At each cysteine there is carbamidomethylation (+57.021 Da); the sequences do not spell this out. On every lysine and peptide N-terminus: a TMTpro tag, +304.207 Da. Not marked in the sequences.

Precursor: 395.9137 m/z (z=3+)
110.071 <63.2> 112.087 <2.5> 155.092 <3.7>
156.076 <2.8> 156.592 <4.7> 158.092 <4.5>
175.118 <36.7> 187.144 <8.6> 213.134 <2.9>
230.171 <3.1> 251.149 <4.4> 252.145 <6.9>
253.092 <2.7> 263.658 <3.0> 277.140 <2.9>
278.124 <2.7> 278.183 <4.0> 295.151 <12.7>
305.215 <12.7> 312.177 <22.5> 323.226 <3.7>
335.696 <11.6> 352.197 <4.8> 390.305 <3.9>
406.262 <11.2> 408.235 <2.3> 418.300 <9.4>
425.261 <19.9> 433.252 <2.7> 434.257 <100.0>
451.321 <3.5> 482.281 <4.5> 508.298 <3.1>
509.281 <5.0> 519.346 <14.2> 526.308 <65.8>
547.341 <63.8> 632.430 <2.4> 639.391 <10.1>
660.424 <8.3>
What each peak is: 110.071 imm H, 112.087 imm R-NH3, 156.592 y(2)++, 158.092 y(1)-NH3, 175.118 y(1), 213.134 y(3)++, 251.149 internal LH, 263.658 y(4)++, 295.151 y(2)-NH3, 305.215 intact tag, 312.177 y(2), 352.197 internal TLH, 406.262 a(1), 408.235 y(3)-NH3, 425.261 y(3), 434.257 b(1), 508.298 y(4)-H2O, 509.281 y(4)-NH3, 519.346 a(2), 526.308 y(4), 547.341 b(2), 632.430 a(3), 639.391 y(5), 660.424 b(3)
Leading candidate: ELITLHR
Reliability: 0.99
Modifications: only the fixed ones | Chemical formula: C47[13C]7H93N13[15N]2O14 | Precursor mass error: -0.8 ppm | Explained intensity: 86% | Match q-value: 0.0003 | Neutral mass: 1184.719 Da | Order not shown by the fragments: none

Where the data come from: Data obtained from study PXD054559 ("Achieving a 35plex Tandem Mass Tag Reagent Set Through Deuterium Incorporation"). Sample organism: Homo sapiens. Sample conditions: material: cells. Digestion protease: trypsin. The data were collected using HCD fragmentation.